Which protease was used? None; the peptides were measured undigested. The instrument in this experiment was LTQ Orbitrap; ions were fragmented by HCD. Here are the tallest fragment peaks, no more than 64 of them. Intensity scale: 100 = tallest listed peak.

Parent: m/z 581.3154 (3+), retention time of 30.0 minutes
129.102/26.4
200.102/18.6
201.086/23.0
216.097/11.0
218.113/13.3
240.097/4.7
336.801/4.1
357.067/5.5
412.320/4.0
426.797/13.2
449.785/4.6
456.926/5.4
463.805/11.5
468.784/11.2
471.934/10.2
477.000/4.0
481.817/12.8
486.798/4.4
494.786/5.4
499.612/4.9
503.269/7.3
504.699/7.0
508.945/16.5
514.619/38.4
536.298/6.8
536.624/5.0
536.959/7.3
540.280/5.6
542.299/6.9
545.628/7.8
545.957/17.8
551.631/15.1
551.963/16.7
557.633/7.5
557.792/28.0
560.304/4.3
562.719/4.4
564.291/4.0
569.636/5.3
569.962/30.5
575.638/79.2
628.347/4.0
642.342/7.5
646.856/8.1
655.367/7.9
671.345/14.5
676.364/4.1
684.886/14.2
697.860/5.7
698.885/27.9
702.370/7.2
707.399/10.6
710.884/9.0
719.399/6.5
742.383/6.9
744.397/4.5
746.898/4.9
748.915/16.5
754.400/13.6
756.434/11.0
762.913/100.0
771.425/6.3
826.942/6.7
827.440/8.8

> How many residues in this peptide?
15 amino acid residues.

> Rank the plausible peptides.
SQGRLEAQKRELQQA
Chance of being right: 99%

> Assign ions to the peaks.
200.102 (y2-H2O); 201.086 (y2-NH3); 216.097 (b2); 218.113 (y2); 536.298 (y9 2+); 542.299 (b5); 575.638 (precursor-NH3 3+); 642.342 (b11 2+); 671.345 (b6); 698.885 (b12 2+); 742.383 (b7); 744.397 (y6); 754.400 (b13-NH3 2+); 762.913 (b13 2+); 826.942 (b14 2+); 827.440 (b14 2+ isotope)

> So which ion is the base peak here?
The annotation at m/z 762.913 is b13 2+, which stands for the first 13 residues (SQGRLEAQKRELQ), charge 2+.

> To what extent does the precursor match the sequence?
Error in ppm: +0.7 (calculated m/z 581.3150).

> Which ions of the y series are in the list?
y2, y6 and y9.